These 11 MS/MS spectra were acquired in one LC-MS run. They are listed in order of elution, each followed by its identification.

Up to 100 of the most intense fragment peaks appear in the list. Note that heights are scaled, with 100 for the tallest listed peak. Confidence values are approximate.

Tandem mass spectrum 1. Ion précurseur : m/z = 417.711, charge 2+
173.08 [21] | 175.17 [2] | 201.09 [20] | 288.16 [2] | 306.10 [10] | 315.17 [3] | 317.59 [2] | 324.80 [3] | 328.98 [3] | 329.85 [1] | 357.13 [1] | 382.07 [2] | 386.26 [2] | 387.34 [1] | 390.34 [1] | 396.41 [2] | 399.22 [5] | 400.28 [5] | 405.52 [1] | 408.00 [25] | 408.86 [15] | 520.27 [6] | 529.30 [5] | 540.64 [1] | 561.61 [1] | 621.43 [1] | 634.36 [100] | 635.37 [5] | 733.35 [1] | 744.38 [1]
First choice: TVNVDMR
Assignment confidence: 0.99
Explained peaks: y5 = 634.36; a2 = 173.08; b2 = 201.09; y2 = 306.10; y4 = 520.27; b5 = 529.30; y5 13C = 635.37; b3 = 315.17; y5^2 = 317.59; a4 = 386.26; y2-H2O = 288.16; y1 = 175.17

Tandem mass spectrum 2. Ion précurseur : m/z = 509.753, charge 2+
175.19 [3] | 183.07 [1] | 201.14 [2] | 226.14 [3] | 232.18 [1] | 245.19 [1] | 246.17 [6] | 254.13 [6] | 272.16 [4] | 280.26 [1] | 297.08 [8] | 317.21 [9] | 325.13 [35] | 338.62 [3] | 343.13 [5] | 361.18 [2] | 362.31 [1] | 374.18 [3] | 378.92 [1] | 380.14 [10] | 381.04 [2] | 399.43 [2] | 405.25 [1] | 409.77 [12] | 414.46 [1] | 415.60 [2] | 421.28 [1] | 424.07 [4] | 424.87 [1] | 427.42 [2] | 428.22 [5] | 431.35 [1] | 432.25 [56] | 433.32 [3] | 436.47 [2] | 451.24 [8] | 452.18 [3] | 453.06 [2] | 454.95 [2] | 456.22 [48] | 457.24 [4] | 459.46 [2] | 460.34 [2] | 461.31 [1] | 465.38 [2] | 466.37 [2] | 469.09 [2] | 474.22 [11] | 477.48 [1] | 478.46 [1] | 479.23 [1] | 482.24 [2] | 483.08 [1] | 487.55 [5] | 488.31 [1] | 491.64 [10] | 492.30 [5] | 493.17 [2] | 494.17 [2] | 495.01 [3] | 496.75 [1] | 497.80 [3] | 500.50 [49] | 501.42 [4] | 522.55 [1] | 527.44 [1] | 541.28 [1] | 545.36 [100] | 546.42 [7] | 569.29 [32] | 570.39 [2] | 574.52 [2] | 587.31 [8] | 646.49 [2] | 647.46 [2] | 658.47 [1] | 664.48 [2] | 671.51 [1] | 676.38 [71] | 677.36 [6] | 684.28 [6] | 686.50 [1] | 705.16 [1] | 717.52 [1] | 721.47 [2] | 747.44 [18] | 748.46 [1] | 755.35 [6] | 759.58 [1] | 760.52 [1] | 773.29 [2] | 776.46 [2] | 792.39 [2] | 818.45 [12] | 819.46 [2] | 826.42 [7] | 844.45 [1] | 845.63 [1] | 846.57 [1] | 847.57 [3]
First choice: EAAAMLDAAR
Assignment confidence: 0.99
Explained peaks: y5 = 545.36; y6 = 676.38; y4 = 432.25; parent-H2O^2 = 500.50; b5-H2O = 456.22; b4-H2O = 325.13; b6-H2O = 569.29; y7 = 747.44; y8^2 = 409.77; y8 = 818.45; b5 = 474.22; y3 = 317.21; b6 = 587.31; y5 13C = 546.42; b9-H2O = 826.42; y2 = 246.17; y6 13C = 677.36; b8-H2O = 755.35; b7-H2O = 684.28; b3-H2O = 254.13; b4 = 343.13; b3 = 272.16; b5-H2O 13C = 457.24; y1 = 175.19; y4 13C = 433.32; y7^2 = 374.18; b6-H2O 13C = 570.39; y8 13C = 819.46; y7 13C = 748.46

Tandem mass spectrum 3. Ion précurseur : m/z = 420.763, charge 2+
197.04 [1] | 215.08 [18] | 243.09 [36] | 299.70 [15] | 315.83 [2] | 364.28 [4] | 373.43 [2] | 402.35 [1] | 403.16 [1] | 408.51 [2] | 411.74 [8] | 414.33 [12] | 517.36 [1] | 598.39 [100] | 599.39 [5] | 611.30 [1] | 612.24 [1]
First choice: LEPALLGK
Assignment confidence: 0.90
Explained peaks: y6 = 598.39; b2 = 243.09; a2 = 215.08; y6^2 = 299.70; parent-H2O^2 = 411.74; y6 13C = 599.39; y7^2 = 364.28

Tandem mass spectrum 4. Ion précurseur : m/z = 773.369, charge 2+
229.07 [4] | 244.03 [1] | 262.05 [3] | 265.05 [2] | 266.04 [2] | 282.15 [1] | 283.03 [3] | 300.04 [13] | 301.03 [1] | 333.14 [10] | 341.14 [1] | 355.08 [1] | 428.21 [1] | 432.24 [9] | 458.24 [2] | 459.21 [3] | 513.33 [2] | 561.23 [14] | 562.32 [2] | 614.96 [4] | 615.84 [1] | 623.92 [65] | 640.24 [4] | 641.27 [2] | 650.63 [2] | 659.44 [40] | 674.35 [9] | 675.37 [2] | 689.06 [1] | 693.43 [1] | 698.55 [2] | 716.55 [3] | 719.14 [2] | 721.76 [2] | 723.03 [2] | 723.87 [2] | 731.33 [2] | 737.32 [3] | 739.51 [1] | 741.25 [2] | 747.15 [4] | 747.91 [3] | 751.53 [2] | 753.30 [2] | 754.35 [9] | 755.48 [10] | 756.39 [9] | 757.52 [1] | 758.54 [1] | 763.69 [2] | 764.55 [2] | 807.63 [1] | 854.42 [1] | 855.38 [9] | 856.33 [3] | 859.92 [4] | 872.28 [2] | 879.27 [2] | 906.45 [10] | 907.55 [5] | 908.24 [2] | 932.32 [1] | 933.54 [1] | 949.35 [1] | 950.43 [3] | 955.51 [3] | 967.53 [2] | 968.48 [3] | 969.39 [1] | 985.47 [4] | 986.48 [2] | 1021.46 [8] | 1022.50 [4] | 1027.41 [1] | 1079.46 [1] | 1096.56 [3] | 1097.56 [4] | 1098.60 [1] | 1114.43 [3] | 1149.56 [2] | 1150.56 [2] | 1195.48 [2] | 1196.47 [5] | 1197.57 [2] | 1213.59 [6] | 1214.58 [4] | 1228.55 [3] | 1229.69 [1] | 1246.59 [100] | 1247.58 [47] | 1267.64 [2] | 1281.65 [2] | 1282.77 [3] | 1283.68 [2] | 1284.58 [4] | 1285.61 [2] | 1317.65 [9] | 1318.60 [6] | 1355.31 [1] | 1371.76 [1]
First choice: NNAPQDMTIEVASR
Assignment confidence: 0.99
Explained peaks: y11 = 1246.59; y11^2 = 623.92; y11 13C = 1247.58; y12^2 = 659.44; y5 = 561.23; b3 = 300.04; y8 = 906.45; y3 = 333.14; b8-NH3 = 855.38; b7-NH3 = 754.35; y12 = 1317.65; y4 = 432.24; y6 = 674.35; y9 = 1021.46; b11 = 1213.59; y12 13C = 1318.60; b11-NH3 = 1196.47; y8 13C = 907.55; b11 13C = 1214.58; b6 = 640.24; b9 = 985.47; y9 13C = 1022.50; b2 = 229.07; b12 = 1284.58; b10-NH3 = 1097.56; b3-NH3 = 283.03; b10 = 1114.43; b9-NH3 = 968.48; y2 = 262.05; b8-NH3 13C = 856.33; y11-H2O = 1228.55; b10-H2O = 1096.56; y10 = 1149.56; b12-NH3 = 1267.64; b7-H2O = 753.30; y6 13C = 675.37; b8 = 872.28; b9-H2O = 967.53; b12 13C = 1285.61; b9 13C = 986.48; b6 13C = 641.27; y10 13C = 1150.56; y5 13C = 562.32; b11-NH3 13C = 1197.57; y11-H2O 13C = 1229.69; b10-NH3 13C = 1098.60; b9-NH3 13C = 969.39

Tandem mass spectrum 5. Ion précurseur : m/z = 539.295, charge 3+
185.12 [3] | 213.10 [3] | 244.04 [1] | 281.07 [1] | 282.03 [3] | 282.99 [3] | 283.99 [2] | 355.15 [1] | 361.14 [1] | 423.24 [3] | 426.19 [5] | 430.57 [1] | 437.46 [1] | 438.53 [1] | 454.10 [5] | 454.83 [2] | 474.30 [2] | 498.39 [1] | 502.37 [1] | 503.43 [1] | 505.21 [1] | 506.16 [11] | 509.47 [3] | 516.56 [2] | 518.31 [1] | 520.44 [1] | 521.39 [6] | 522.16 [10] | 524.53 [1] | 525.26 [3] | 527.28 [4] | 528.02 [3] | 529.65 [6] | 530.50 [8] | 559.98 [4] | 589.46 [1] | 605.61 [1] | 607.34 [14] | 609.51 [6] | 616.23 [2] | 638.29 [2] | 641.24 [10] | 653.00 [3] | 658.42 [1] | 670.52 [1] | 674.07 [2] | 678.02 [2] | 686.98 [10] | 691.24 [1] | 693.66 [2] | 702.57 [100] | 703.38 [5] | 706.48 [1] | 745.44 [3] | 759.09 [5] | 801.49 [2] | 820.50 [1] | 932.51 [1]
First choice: VIGEVTPEKIEM(+15.99)VR
Assignment confidence: 0.90
Explained peaks: y12^2 = 702.57; y10^2 = 609.51; y13^2 = 759.09; y9^2 = 559.98; y8^2 = 509.47; a2 = 185.12; b2 = 213.10

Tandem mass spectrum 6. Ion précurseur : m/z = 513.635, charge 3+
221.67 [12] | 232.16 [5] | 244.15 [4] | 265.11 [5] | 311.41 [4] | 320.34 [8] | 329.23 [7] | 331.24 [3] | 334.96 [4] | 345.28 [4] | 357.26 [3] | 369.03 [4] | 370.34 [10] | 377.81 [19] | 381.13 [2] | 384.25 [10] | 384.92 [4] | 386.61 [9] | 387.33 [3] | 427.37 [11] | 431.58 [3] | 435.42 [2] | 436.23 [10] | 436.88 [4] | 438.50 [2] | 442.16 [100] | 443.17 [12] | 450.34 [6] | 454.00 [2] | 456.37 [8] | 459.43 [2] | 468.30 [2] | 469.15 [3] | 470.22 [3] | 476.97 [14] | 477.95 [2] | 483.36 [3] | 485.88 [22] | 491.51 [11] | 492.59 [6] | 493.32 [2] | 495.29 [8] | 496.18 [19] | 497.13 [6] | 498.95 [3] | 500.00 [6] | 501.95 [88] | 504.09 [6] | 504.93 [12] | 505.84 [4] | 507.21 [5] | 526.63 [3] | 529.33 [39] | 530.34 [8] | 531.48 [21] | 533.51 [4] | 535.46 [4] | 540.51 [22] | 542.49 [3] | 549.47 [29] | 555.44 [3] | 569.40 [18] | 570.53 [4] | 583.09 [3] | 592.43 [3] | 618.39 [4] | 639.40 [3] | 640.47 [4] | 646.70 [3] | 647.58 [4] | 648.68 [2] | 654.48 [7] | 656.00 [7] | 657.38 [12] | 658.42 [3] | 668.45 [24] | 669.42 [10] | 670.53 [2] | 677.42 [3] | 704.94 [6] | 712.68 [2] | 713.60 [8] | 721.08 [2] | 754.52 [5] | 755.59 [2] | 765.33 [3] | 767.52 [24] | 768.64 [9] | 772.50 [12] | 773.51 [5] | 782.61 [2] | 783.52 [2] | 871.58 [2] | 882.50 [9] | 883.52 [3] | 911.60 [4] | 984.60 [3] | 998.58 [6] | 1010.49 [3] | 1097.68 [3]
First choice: IDKVIVVDQSPIGR
Assignment confidence: 0.99
Explained peaks: y4 or b8^2 = 442.16; y5 = 529.33; b10^2 = 549.47; b7 = 767.52; b6 = 668.45; y9^2 = 485.88; b10-H2O^2 = 540.51; y7-H2O^2 = 377.81; b5 = 569.40; y9-H2O^2 = 476.97; y6 = 657.38; y4^2 = 221.67; y7 = 772.50; y8-H2O^2 = 427.37; y8^2 = 436.23; b6 13C = 669.42; b7^2 = 384.25; b8 = 882.50; y7^2 = 386.61; b7 13C = 768.64; b4 = 456.37; y5 13C = 530.34; y12^2 = 656.00; y2 = 232.16; y7 13C = 773.51; y3 = 345.28; b5 13C = 570.53; b8 13C = 883.52; b10 = 1097.68; b3 = 357.26; y6 13C = 658.42; y6-H2O = 639.40

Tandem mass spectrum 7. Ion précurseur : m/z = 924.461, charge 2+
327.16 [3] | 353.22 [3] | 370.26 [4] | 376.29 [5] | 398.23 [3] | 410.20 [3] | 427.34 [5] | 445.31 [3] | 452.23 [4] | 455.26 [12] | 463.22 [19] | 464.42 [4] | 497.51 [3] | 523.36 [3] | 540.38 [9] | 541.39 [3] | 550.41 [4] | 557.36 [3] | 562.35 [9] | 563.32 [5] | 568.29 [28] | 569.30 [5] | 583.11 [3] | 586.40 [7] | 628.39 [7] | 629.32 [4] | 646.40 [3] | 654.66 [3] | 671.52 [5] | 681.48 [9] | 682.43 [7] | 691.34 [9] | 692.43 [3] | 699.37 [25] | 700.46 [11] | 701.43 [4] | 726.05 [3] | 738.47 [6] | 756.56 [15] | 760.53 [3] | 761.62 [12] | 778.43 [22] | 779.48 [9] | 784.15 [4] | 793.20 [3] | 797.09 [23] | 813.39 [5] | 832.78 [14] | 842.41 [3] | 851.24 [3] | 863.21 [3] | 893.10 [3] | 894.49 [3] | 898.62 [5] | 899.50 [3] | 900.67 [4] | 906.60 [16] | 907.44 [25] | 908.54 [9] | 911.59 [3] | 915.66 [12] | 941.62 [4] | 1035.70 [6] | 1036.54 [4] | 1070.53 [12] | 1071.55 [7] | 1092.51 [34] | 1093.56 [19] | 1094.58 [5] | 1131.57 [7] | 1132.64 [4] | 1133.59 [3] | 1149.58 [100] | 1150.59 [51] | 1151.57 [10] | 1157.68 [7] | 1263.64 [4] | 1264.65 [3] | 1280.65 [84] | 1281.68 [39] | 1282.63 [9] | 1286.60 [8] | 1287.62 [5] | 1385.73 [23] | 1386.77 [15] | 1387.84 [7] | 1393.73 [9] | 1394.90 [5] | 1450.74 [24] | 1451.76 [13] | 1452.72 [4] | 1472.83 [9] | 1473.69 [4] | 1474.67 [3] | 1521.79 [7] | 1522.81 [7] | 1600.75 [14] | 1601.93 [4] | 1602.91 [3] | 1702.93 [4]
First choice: ALAAAGIMGGQESEVSGATK
Assignment confidence: 0.99
Explained peaks: y12 = 1149.58; y13 = 1280.65; y12 13C = 1150.59; y13 13C = 1281.68; y11 = 1092.51; b7 = 568.29; y9 = 907.44; b8 = 699.37; y15 = 1450.74; b15 = 1385.73; y17^2 = 797.09; y8 = 778.43; y5 = 463.22; y11 13C = 1093.56; b9 = 756.56; b15 13C = 1386.77; b18 = 1600.75; y15 13C = 1451.76; b12 = 1070.53; y16^2 = 761.62; b6 = 455.26; parent-H2O^2 = 915.66; b8 13C = 700.46; y14 = 1393.73; y7 = 691.34; b16 = 1472.83; a7 = 540.38; y6 = 562.35; b8-H2O = 681.48; y9 13C = 908.54; y8 13C = 779.48; b14 = 1286.60; y16 13C = 1522.81; b12 13C = 1071.55; b13 = 1157.68; y16 = 1521.79; y12-H2O = 1131.57; b9-H2O = 738.47; b10 = 813.39; y14 13C = 1394.90; b7 13C = 569.30; b14 13C = 1287.62; a6 = 427.34; y4 = 376.29; y12-H2O 13C = 1132.64; b11 = 941.62; b16 13C = 1473.69; b18 13C = 1601.93; y13-NH3 = 1263.64; b7-H2O = 550.41; a5 = 370.26; y5 13C = 464.42; b5 = 398.23; y7 13C = 692.43; b4 = 327.16; y5-H2O = 445.31; y13-NH3 13C = 1264.65

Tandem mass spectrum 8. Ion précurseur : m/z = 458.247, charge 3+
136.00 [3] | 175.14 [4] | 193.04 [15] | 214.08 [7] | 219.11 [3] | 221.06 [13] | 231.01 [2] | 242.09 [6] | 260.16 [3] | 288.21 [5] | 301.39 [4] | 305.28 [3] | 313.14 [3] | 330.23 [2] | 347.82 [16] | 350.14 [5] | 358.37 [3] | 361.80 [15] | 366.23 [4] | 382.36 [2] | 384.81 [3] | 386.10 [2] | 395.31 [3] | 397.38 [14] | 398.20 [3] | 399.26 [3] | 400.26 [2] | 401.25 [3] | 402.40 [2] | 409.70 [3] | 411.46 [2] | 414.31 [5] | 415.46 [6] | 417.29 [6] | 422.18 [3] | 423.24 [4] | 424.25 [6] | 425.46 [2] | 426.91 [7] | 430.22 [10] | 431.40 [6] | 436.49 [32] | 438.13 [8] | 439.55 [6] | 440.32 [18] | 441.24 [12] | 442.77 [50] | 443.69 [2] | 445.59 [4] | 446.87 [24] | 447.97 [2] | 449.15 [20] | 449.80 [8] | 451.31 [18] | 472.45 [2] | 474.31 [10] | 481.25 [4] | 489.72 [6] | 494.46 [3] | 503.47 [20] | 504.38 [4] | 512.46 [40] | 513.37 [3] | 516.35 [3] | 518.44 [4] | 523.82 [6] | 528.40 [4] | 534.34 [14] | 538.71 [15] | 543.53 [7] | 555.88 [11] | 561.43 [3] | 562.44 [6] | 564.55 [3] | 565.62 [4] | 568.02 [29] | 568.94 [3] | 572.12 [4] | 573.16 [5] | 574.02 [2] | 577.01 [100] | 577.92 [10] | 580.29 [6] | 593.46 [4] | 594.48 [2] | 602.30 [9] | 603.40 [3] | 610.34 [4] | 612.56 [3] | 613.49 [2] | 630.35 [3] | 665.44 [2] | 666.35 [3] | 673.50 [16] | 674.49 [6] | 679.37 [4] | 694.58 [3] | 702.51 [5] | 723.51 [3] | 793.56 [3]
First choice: GYEMVVTPHVLK
Assignment confidence: 0.99
Explained peaks: y10^2 = 577.01; y9^2 = 512.46; y10-H2O^2 = 568.02; y8^2 = 446.87; y9-H2O^2 = 503.47; y6^2 = 347.82; a2 = 193.04; y7^2 = 397.38; b2 = 221.06; b8-H2O^2 = 430.22; b5 = 580.29; b3 = 350.14; b4 = 481.25; y5 = 593.46; b6 = 679.37; y7 = 793.56; Imm-Y = 136.00; y2 = 260.16; y5 13C = 594.48

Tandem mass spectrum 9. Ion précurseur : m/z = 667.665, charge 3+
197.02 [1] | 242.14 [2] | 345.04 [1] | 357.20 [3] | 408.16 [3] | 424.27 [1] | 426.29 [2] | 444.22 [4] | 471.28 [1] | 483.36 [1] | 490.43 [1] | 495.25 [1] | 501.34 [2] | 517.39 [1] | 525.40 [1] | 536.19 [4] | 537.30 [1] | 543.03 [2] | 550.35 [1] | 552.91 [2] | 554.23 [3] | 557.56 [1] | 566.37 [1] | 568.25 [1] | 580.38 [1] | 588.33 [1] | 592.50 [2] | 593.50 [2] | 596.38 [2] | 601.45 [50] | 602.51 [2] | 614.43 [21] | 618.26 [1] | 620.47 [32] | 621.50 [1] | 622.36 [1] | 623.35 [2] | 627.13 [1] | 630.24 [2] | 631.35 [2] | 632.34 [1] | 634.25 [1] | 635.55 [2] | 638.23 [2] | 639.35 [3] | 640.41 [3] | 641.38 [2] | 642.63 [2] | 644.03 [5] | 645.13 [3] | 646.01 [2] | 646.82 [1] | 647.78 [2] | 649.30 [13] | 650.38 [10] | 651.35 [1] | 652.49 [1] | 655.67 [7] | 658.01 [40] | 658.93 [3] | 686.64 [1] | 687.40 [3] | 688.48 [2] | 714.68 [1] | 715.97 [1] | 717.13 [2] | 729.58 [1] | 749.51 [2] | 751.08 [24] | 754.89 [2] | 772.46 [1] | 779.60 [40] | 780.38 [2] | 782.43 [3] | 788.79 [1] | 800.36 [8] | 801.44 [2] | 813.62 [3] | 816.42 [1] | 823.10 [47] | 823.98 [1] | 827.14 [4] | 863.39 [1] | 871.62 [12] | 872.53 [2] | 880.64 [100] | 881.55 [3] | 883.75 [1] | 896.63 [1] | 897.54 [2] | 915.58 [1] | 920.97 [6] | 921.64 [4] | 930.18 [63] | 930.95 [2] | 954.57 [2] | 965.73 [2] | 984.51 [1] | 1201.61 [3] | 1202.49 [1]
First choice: AAVDSGWIPYSHQVGQTGK
Assignment confidence: 0.99
Explained peaks: y16^2 = 880.64; y17^2 = 930.18; y11^2 = 601.45; y15^2 = 823.10; y12^2 = 658.01; y14^2 = 779.60; y17^3 = 620.47; y13^2 = 751.08; y17-H2O^3 = 614.43; y12-H2O^2 or y12-NH3^2 = 649.30; y16-H2O^2 = 871.62; b8 = 800.36; b5 = 444.22; b7 = 687.40; b4 = 357.20; y11 = 1201.61; b8-H2O = 782.43; b5-H2O = 426.29; b3 = 242.14; b8 13C = 801.44; b6 = 501.34; y10^2 = 552.91; b7 13C = 688.48; y11 13C = 1202.49

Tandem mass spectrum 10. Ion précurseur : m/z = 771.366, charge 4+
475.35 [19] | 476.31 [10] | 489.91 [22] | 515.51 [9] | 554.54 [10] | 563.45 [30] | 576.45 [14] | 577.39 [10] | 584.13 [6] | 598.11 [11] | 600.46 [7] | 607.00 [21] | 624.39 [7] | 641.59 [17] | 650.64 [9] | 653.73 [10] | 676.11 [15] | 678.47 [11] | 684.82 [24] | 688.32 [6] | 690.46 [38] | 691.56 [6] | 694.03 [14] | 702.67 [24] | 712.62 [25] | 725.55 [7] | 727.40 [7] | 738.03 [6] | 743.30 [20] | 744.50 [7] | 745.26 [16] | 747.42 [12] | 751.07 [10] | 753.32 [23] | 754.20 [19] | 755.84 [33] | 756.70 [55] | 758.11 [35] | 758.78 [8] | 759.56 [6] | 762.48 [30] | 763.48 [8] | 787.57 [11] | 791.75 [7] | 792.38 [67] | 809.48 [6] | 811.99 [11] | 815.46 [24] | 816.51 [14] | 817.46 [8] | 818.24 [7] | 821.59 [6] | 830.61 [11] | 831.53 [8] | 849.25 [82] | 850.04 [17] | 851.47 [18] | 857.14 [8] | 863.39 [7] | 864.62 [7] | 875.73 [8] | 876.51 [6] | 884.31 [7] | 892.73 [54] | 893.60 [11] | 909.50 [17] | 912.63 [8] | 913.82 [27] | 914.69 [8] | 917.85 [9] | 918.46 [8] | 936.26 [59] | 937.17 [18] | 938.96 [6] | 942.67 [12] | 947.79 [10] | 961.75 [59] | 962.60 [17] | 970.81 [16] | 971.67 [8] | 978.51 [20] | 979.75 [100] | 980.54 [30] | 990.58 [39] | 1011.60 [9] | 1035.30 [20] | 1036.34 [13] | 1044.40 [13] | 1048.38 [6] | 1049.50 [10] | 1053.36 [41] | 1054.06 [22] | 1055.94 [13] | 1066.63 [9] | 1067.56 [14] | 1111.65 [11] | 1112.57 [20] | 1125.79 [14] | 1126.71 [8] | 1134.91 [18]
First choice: NRDVDSQYFSSSWSNENHITTVGITPK
Assignment confidence: 0.99
Explained peaks: y18^2 or b26^3 = 979.75; y15^2 = 849.25; y17^2 = 936.26; b19^3 or y20^3 = 756.70; y16^2 = 892.73; y19^2 = 1053.36; y26^3 = 990.58; y14^2 = 755.84; b9^2 = 563.45; y13^2 = 712.62; b7 = 815.46; b8^2 = 489.91; b10^2 = 607.00; b8 = 978.51; b12^2 = 694.03; b14^2 = 830.61; y5 = 515.51; y10 = 1066.63; b5 = 600.46

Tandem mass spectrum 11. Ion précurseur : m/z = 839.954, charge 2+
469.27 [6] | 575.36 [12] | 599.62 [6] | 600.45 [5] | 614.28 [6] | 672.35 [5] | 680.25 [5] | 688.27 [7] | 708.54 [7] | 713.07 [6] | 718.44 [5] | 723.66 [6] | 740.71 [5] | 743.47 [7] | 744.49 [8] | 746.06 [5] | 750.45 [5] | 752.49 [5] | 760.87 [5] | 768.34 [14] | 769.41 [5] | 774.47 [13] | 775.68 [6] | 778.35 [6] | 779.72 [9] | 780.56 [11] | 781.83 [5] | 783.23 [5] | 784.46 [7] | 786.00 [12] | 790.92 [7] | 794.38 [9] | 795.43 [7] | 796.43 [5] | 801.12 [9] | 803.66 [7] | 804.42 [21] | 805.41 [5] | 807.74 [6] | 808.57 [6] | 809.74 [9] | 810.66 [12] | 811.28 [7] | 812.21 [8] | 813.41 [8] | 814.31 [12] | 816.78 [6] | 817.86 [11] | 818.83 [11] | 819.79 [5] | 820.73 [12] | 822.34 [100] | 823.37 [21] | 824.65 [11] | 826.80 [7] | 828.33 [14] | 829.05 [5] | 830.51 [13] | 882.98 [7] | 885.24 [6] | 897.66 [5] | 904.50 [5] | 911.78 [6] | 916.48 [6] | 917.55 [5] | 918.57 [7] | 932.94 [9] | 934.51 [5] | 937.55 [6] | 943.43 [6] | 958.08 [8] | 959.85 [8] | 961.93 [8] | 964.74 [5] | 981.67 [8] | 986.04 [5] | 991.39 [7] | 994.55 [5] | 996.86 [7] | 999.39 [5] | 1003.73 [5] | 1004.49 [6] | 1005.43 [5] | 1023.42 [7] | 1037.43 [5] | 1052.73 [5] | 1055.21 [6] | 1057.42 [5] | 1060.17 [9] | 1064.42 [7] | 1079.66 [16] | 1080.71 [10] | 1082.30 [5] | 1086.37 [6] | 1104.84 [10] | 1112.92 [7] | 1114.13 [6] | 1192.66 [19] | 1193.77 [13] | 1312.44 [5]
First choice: SAQTVIYDILDALTR
Assignment confidence: 0.90
Explained peaks: y10 = 1192.66; y9 = 1079.66; y10 13C = 1193.77; y5 = 575.36; y9 13C = 1080.71; y7-NH3 = 784.46; b5-H2O = 469.27; y8 = 916.48

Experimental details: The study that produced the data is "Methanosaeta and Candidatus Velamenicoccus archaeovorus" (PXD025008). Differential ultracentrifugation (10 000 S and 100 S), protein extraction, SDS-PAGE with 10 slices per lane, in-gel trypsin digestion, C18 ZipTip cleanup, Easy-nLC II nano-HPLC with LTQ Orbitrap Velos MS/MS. Experimental condition: run type: fraction series; organism: Methanosaeta and Candidatus Velamenicoccus archaeovorus (enrichment culture); material: cells; medium: methanogenic medium with limonene as carbon source; extract: 10 000 S pellet (10kS cells); fraction: gel slice 01. The proteins underwent trypsin digestion. Tandem mass spectra were obtained on LTQ Orbitrap Velos by means of CID fragmentation. The fragment scans are low resolution (about ±0.5 m/z).